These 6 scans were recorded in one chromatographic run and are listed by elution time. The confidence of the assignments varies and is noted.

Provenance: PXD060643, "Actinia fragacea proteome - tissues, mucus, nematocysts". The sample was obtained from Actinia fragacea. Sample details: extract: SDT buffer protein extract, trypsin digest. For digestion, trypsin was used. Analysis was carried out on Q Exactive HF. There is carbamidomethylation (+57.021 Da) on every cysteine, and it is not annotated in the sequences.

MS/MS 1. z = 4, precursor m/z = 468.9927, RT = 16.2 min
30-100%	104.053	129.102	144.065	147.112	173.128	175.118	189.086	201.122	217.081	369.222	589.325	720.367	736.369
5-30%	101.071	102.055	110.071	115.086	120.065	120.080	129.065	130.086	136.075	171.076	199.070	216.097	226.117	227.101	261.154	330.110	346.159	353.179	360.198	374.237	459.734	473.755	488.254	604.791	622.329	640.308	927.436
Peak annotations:
- 369.22: y3
- 175.12: y1
- 110.07: Imm-H
- 101.07: Imm-Q
- 640.31: b13++
- 604.79: b12++
- 473.76: y9++
- 927.44: b9
Rank 1: APSVHNPSHPPSAPQPPR
Confidence in the match: moderate, 80%

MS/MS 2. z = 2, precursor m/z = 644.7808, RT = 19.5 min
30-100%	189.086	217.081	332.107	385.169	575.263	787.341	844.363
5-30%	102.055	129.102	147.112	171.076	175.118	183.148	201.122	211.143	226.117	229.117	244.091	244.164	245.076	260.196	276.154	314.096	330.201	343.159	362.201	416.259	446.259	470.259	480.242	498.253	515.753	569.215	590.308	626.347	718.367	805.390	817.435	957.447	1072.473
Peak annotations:
- 575.26: y5
- 332.11: b3
- 844.36: y8
- 385.17: y7-H2O++
- 217.08: b2
- 787.34: y7
- 189.09: a2
- 1072.47: y10
- 201.12: int(DL-CO)
- 229.12: int(DL)
- 957.45: y9
- 147.11: y1
- 129.10: y1-H2O
- 102.06: Imm-E
- 245.08: int(ED)
- 314.10: b3-H2O
- 276.15: y2
Rank 1: SEDLGPDPSDEK
Confidence in the match: very high, 99%

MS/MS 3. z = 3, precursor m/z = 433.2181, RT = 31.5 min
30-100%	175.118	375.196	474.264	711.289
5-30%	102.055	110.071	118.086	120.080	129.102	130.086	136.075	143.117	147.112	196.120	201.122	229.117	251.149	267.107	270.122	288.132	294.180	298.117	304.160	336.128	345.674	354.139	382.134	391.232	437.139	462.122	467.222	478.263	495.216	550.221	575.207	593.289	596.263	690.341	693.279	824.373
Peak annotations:
- 375.20: y3
- 474.26: y4
- 711.29: b6
- 175.12: y1
- 354.14: b3
- 110.07: Imm-H
- 495.22: int(DHLE)
- 824.37: b7
- 467.22: b4
- 304.16: y2
- 201.12: int(DI-CO)
- 596.26: b5
- 294.18: y5++
- 251.15: int(HL)
- 693.28: b6-H2O
- 102.06: Imm-E
- 229.12: int(DI)
- 336.13: b3-H2O
Rank 1: TDHLEDIVAER
Confidence in the match: very high, 99%

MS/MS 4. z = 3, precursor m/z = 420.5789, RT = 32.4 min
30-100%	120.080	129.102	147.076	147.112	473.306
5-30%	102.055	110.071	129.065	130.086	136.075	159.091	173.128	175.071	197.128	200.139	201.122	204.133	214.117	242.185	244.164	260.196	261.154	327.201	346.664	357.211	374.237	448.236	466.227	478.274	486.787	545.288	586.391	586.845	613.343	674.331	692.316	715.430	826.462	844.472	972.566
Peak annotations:
- 129.10: y1-H2O
- 473.31: y4
- 147.08: a2
- 147.11: y1
- 844.47: y7
- 374.24: y3
- 102.06: Imm-E
- 486.79: y8++
- 260.20: y2
- 674.33: b6
- 175.07: b2
- 173.13: int(SL-CO)
- 130.09: y1-NH3
- 214.12: int(VN)
- 586.39: y5
- 715.43: y6
- 242.19: y2-H2O
- 201.12: int(SL)
- 327.20: int(IVN)
- 357.21: y3-NH3
- 826.46: y7-H2O
- 972.57: y8
- 586.85: y10++
- 478.27: y8-NH3++
- 545.29: b5
Rank 1: SSLKEEIVNLK
Confidence in the match: very high, 99%

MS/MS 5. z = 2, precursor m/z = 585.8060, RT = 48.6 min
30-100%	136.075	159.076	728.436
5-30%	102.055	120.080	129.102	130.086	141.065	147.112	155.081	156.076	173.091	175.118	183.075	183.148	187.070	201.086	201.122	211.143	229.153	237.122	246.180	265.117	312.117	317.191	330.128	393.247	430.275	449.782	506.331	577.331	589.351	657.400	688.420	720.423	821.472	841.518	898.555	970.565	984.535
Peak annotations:
- 136.08: Imm-Y
- 159.08: a2
- 821.47: y7
- 187.07: b2
- 147.11: y1
- 393.25: y3
- 720.42: y6
- 102.06: Imm-E
- 120.08: Imm-F
- 984.54: y8
- 129.10: y1-H2O
- 506.33: y4
- 246.18: y2
- 130.09: y1-NH3
- 229.15: y2-NH3
- 237.12: int(YT-CO)
- 265.12: int(YT)
Rank 1: GEYTDVIFVK
Confidence in the match: very high, 99%

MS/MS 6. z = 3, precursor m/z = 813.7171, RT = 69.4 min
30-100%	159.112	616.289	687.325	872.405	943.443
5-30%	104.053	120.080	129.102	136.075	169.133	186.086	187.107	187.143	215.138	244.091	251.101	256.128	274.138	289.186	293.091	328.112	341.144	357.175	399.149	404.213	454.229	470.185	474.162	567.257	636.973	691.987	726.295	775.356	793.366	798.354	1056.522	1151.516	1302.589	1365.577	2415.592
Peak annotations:
- 872.41: y9
- 616.29: y6
- 943.44: y10
- 687.33: y7
- 159.11: a2
- 187.11: b2
- 256.13: b3-H2O
- 775.36: b7-H2O
- 274.14: b3
- 1056.52: y11
- 470.19: int(PDDAA)
- 404.21: y4
- 136.08: Imm-Y
- 328.11: int(PDD)
- 1151.52: b11
- 244.09: int(QD)
- 289.19: y3
- 104.05: Imm-M
- 186.09: int(GQ)
- 251.10: int(SY)
- 357.18: int(QDL)
- 793.37: b7
- 798.35: y8-NH3
- 187.14: int(TL-CO)
- 129.10: y1-H2O
- 215.14: int(TL)
- 399.15: int(APDD)
- 1365.58: b13-H2O
Rank 1: SVSYQDLVDSGMTLAGQAPDDAAK
Confidence in the match: high, 90%